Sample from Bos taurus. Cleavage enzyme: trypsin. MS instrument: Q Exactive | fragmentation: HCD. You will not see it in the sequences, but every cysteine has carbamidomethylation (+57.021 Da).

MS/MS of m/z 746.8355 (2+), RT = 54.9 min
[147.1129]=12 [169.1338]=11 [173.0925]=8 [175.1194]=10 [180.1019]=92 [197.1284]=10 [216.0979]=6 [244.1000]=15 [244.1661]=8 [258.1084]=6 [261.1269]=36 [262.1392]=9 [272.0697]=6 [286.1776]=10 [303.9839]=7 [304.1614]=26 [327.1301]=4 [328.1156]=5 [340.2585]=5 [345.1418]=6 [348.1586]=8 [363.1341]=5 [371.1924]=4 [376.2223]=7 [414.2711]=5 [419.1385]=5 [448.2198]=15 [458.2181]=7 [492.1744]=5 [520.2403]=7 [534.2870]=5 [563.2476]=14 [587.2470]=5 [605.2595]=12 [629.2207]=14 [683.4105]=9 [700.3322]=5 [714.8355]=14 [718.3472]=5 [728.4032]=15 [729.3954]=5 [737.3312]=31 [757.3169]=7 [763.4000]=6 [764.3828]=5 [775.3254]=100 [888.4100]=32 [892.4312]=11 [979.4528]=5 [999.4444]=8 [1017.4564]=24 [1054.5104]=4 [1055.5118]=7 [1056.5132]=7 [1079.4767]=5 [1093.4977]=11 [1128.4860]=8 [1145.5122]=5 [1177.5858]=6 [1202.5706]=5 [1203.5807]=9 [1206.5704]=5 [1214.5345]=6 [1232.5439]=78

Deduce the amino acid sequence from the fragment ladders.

Precursor at m/z 746.8355 and 2+, hence neutral mass 1491.656 Da.

y fragments, read from the C-terminus, starting with one water and one proton (19.018):
y1 147.1129: +128.0951 = K
y2 262.1392: +115.0263 = D
y3 448.2198: +186.0806 = W
y4 563.2476: +115.0278 = D
y6 775.3254: +212.0778 = a mass that would fit D + P
y7 888.4100: +113.0846 = L/I
y8 1017.4564: +129.0464 = E
y9 1145.5122: +128.0558 = Q
y10 1232.5439: +87.0317 = S
MH+ - last y ion: 260.12 = a mass that would fit L/I + M(+15.99), or P + Y

b-ion ladder, read starting at the N-terminus, from a single proton (1.007):
b2 261.1269: +260.1196 = a mass that would fit L/I + M(+15.99), or P + Y
b3 348.1586: +87.0317 = S
b5 605.2595: +257.1009 = a mass that would fit A + W, or C(+57.02) + P, or E + Q
b6 718.3472: +113.0877 = L/I

Result: <gap 260.1196>SQEL<gap 212.0778>DWDK, incomplete where a mass is shown. L = Leu or Ile.

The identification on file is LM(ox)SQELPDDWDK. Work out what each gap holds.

260.1196 Da is LM(ox), whose residues add up to 260.119.
212.0778 Da is PD, whose residues add up to 212.080.
The whole peptide comes to 1491.655 Da, against 1491.656 measured.

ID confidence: 99%
Labelled peaks:
ion	m/z
y1	147.1129
b2-CH4SO	197.1284
internal SQ	216.0979
internal QE	258.1084
b2	261.1269
y2	262.1392
internal SQE-H2O	327.1301
internal PDD	328.1156
internal SQE	345.1418
b3	348.1586
internal M(ox)SQ	363.1341
internal QEL	371.1924
y3	448.2198
internal M(ox)SQE	492.1744
y4	563.2476
b5-H2O	587.2470
b5	605.2595
internal PDDWD	629.2207
b6-H2O	700.3322
precursor-CH4SO²⁺	714.8355
b6	718.3472
y6-H2O	757.3169
y6	775.3254
y7	888.4100
y8-H2O	999.4444
y8	1017.4564
y9-NH3	1128.4860
y9	1145.5122
y10-H2O	1214.5345
y10	1232.5439